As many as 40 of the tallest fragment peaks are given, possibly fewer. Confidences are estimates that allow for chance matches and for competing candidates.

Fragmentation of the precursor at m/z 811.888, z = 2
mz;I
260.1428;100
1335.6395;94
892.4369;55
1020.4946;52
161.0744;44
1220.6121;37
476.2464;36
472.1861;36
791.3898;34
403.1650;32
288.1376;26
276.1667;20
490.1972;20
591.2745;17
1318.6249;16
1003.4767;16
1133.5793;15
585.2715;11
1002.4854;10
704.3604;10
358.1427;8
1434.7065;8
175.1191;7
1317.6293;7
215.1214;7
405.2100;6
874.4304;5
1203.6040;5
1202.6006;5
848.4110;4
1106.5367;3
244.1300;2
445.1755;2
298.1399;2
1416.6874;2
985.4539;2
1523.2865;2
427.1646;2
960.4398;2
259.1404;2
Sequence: [Carbamidomethyl]-MVDSLQTSLDAETR
Certainty: high
Other possibilities: M[Carbamidomethyl]VDSLQTSLDAETR - very low
PTMs: carbamidomethylation on the N-terminus
Monoisotopic mass: 1621.7618 Da
Matched intensity: 93%
Measured neutral mass: 1621.761 Da
Order taken from the database: none
Identified fragments, assuming the first: a(2) 260.1428, y(12) 1335.6395, y(8) 892.4369, y(9) 1020.4946, a(1) 161.0744, y(11) 1220.6121, y(4) 476.2464, b(4)-H2O 472.1861, y(7) 791.3898, b(3) 403.1650, b(2) 288.1376, y(2) 276.1667, b(4) 490.1972, y(5) 591.2745, y(9)-NH3 1003.4767, y(10) 1133.5793, b(5)-H2O 585.2715, y(9)-H2O 1002.4854, y(6) 704.3604, y(13) 1434.7065, y(1) 175.1191, y(12)-H2O 1317.6293, y(3) 405.2100, y(8)-H2O 874.4304, y(11)-H2O+i 1203.6040, y(11)-H2O 1202.6006, y(13)-H2O 1416.6874, y(2)-NH3 259.1404

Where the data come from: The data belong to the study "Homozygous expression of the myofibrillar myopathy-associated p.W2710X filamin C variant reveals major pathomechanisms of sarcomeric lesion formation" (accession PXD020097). The sample is from Mus musculus. Sample details: material: soleus muscle fiber sarcoplasm, laser-microdissected; extract: tryptic digest. Peptides were generated by digestion with trypsin. The experiment used Q Exactive as its mass spectrometer.